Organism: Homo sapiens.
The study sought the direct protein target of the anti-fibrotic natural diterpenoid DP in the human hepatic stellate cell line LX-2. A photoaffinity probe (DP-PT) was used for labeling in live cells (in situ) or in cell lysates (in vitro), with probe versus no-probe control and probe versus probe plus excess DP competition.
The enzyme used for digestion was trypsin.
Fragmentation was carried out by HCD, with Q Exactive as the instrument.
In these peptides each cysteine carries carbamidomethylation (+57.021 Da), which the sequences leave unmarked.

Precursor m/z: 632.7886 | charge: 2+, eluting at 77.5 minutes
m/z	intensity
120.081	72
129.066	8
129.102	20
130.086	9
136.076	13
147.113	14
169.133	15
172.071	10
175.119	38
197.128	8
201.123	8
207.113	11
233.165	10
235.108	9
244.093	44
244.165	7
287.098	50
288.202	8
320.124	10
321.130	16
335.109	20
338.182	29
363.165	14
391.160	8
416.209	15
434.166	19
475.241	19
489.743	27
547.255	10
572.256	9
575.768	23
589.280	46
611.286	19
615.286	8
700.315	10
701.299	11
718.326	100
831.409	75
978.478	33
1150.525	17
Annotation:
718.326	y5
831.409	y6
120.081	Imm-F
287.098	b3
589.280	y4
244.093	int. EN
175.119	y1
978.478	y7
338.182	y2
489.743	y7^2+
575.768	y9^2+
475.241	y3
434.166	b4
1150.525	y9
416.209	y6^2+
136.076	Imm-Y
701.299	y5-17
172.071	b2
320.124	int. GDF
547.255	b5
700.315	y5-18
572.256	y4-17
Best hit: [Carbamyl]-AGDFLENHYR
Est. probability: 90%
Modified residues: carbamylation on the N-terminus
Elemental formula: C55H77N17O18
Mass error: -0.5 ppm
Matched intensity: 76%
Bonds covered: 9 of 9
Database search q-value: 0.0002
From protein: Complement C3 (C3, Q2UVX4)
Position in protein: 1171-1180
Taxon: Bos taurus
Neutral mass: 1263.563 Da
Order taken from the database: none